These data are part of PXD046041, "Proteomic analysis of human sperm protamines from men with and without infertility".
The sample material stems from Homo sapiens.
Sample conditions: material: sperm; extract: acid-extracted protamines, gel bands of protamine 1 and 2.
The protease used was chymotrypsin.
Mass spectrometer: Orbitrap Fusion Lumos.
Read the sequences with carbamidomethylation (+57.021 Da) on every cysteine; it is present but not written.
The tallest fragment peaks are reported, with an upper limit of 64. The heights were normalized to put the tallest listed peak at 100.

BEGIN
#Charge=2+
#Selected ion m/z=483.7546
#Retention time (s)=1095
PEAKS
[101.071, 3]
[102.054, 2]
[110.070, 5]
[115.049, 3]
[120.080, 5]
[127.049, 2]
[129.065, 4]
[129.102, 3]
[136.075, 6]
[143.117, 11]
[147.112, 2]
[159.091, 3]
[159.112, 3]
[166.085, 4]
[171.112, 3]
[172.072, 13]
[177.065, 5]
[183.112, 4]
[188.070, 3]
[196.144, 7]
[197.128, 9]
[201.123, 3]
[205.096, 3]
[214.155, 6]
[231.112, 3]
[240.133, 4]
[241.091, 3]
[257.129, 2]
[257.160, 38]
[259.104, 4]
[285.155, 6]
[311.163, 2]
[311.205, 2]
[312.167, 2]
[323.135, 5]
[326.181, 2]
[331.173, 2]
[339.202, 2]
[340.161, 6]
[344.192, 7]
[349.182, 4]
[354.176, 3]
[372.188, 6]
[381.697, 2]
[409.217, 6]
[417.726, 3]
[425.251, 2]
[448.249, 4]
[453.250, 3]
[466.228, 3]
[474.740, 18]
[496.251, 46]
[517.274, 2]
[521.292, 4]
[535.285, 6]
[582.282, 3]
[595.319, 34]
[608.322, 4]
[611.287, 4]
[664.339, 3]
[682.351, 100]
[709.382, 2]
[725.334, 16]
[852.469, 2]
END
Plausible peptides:
1. GGGLSVSSRF - 0.99
Modified residues: none | Formula: C41H67N13O14 | Monoisotopic mass: 965.4930 Da | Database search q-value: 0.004 | Protein's organism: Homo sapiens | Order not fixed by the main ion series: S8-R9
Peak annotations: y6 (682.35); y4 (496.25); a4 (257.16); y5 (595.32); b3 (172.07); GL-28 internal (143.12); a5 (344.19); b4 (285.16); y3 (409.22); b5 (372.19); imm(F) (120.08); LS-18 internal (183.11); y1 (166.09); y6-18 (664.34); LS internal (201.12); b2 (115.05); GL internal (171.11); b5-18 (354.18); b6-18 (453.25); y8-18^2 (417.73); SSR internal (331.17)